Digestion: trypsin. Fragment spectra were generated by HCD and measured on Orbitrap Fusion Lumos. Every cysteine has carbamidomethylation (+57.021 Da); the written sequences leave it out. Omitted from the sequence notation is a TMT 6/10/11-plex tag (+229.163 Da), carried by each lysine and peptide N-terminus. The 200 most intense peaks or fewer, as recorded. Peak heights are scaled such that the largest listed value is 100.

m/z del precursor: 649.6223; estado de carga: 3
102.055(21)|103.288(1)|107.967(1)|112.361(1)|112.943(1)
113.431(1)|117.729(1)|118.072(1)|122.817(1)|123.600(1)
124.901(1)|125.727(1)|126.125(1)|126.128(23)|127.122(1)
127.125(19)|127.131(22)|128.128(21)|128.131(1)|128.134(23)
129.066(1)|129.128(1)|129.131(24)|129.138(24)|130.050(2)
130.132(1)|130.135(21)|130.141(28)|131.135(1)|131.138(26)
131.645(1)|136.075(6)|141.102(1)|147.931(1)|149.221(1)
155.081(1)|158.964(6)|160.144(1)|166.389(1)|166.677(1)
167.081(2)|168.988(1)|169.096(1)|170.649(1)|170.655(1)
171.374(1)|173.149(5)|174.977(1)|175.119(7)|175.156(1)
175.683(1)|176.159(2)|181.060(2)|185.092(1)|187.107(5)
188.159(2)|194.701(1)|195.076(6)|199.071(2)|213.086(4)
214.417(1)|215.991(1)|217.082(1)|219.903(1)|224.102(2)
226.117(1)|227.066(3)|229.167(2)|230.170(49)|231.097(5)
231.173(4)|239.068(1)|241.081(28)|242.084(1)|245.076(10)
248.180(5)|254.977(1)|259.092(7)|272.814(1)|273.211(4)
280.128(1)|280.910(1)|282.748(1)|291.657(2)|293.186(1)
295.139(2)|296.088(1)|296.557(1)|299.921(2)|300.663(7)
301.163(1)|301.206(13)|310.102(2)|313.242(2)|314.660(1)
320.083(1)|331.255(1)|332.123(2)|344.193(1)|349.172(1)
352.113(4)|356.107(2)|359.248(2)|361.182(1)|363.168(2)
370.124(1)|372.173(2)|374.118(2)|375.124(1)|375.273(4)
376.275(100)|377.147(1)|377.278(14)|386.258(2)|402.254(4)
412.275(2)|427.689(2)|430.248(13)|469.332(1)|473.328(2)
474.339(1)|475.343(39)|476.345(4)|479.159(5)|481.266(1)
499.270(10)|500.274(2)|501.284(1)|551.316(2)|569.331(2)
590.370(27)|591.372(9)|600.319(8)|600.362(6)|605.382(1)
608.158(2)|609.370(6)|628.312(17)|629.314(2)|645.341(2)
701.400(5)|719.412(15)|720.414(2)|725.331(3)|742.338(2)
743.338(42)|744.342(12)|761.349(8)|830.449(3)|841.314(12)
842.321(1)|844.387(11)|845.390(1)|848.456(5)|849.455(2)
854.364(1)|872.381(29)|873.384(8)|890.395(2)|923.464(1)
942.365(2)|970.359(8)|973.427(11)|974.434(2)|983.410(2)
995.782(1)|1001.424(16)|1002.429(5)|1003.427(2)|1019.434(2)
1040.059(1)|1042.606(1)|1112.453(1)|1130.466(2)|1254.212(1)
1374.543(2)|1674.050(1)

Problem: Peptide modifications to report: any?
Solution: Yes, the peptide has phosphorylation on S3.

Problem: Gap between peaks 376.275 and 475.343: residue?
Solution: The spacing comes out at 99.068. That corresponds to valine (V), residue mass 99.068.

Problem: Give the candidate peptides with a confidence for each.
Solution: AES[+79.9663]EDEEEEDVK
Confidence: high

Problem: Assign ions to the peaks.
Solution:
y1+	376.275
whole tag	230.170
b5-H3PO4+	743.338
y2+	475.343
b6-H3PO4+	872.381
reporter	130.141
int(EE-H2O)	241.081
y3+	590.370
reporter	131.138
reporter	129.138
reporter	129.131
reporter	126.128
reporter	128.134
reporter	127.131
Imm-E	102.055
reporter	128.128
reporter	130.135
reporter	127.125
b4-H3PO4+	628.312
b7-H3PO4+	1001.424
y4+	719.412
y1+ 13C	377.278
b1+	301.206
b2+	430.248
b5+	841.314
b5-H3PO4+ 13C	744.342
int(ED)	245.076
b3-H3PO4+	499.270
y3+ 13C	591.372
b6-H3PO4+ 13C	873.384
b6+	970.359
int(EE)	259.092
int(EE-CO)	231.097
b7-H3PO4+ 13C	1002.429
y5+	848.456
y4-H2O+	701.400
y2+ 13C	476.345
a2+	402.254
a1+	273.211
whole tag 13C	231.173
y5-H2O+	830.449
int(ED-H2O)	227.066
b8-H3PO4+	1130.466
a6+	942.365
y4+ 13C	720.414
b4-H3PO4+ 13C	629.314
y5+ 13C	849.455
int(EDE)	374.118
int(EDE-H2O)	356.107
b3-H3PO4+ 13C	500.274
y1-NH3+	359.248
b10-H3PO4+	1374.543
b7-H3PO4+ 13C2	1003.427
b5+ 13C	842.321
int(ED-CO)	217.082
reporter	128.131
reporter	126.125
reporter	130.132
int(EE-H2O) 13C	242.084
reporter	131.135
reporter	129.128
reporter	127.122

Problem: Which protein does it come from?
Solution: Nucleophosmin (NPM1, P06748), residues 123 to 134.